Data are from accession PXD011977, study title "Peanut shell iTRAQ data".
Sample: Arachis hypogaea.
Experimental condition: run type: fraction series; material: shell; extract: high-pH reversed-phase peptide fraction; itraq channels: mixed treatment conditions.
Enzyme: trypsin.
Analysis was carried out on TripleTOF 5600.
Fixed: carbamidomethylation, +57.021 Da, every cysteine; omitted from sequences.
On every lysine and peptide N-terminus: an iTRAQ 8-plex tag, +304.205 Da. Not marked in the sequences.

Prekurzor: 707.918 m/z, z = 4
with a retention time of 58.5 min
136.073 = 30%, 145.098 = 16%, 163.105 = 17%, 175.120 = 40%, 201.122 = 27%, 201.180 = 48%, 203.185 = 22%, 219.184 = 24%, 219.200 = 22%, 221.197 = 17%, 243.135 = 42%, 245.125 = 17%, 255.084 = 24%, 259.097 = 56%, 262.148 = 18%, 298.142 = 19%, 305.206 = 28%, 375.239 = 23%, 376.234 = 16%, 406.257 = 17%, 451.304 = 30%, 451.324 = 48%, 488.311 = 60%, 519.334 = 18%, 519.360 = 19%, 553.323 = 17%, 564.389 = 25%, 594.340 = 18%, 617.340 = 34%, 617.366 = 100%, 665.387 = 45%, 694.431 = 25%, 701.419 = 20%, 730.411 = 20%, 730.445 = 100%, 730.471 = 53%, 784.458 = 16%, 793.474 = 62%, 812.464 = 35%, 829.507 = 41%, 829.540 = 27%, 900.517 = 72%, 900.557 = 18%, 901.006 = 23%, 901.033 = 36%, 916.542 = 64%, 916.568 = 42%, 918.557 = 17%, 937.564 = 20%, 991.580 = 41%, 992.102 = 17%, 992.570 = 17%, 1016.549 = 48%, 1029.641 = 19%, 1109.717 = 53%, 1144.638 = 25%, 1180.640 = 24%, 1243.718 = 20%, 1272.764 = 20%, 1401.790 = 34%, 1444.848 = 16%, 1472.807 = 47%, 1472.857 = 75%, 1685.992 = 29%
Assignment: TITGKYEALVDISVIEILSR
Confidence: near certain, 99%
Competing matches: none in contention
Elemental formula: C114[13C]14H218N30[15N]2O38
Monoisotopic mass: 2827.6520 Da
Intensity explained: 47%
Cleavages seen: 16 of 19
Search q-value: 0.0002
Stretches of unproven order: I2-K5
Fragment annotation: {"y1": 175.120, "y2": 262.148, "y3": 375.239, "y4": 488.311, "y5": 617.366, "y6": 730.445, "y7": 829.507, "y8": 916.542, "y9": 1029.641, "y10": 1144.638, "y11": 1243.718, "b1": 406.257, "b5": 1109.717, "b6": 1272.764, "b7++": 701.419, "b8": 1472.857, "b9++": 793.474, "b11++": 900.517, "y2-NH3": 245.125, "b9-H2O++": 784.458, "b13-H2O++": 991.580, "int. IS": 201.122, "int. IE": 243.135, "immonium Y": 136.073}